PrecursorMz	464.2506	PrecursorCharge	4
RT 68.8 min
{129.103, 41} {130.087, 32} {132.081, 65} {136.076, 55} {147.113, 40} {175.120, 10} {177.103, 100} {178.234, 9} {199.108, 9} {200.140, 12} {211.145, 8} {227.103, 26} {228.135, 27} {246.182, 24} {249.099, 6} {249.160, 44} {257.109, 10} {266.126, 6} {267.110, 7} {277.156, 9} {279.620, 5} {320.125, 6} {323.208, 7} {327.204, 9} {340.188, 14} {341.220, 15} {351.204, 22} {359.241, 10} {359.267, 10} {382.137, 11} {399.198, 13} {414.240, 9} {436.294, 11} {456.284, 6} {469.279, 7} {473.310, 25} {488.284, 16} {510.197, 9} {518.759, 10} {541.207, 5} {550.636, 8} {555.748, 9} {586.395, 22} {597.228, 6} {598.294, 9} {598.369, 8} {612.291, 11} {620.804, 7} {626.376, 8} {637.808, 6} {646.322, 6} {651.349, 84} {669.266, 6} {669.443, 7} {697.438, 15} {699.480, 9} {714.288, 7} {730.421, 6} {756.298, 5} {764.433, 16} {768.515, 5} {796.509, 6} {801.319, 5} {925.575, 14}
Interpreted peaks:
177.103  a(1)
129.103  y(1)-H2O
147.113  y(1)
130.087  y(1)-NH3
473.310  y(4)
246.182  y(2)
586.395  y(5)
341.220  ILN internal
925.575  y(8)
340.188  PEI internal
382.137  DEH internal
359.267  y(3)
699.480  y(6)
510.197  DEHQ internal
327.204  NLV internal
550.636  y(14)³⁺
626.376  y(11)-NH3²⁺
469.279  y(12)³⁺
714.288  b(5)
456.284  y(4)-NH3
320.125  b(2)
801.319  b(6)
Sequence: [+57.0215]-FDEHQSKPEILNLVK
Estimated confidence: very likely, 85%
Molecular formula: C83H132N22O26
Theoretical neutral mass: 1852.9683 Da
Error: +2.7 ppm
Bonds covered: 12 of 14
Protein: Collagen alpha-3(VI) chain (COL6A3, P12111)
Residues: 890-904
Neutral mass: 1852.973 Da
Order not shown by the fragments: H4-Q5, P8-E9

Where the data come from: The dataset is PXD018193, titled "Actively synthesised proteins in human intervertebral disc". The sample derives from Homo sapiens. Sample details: material: annulus fibrosus; clinical group: adolescent idiopathic scoliosis (young, non-degenerated); treatment: ex vivo explant culture with heavy arginine and lysine in hypoxia (1% oxygen); time: 7 days; medium: arginine- and lysine-free alpha-MEM with 10% dialysed FBS, Arg6 and Lys4. enzyme=trypsin. Instrument = Orbitrap Fusion Lumos; fragmentation = HCD.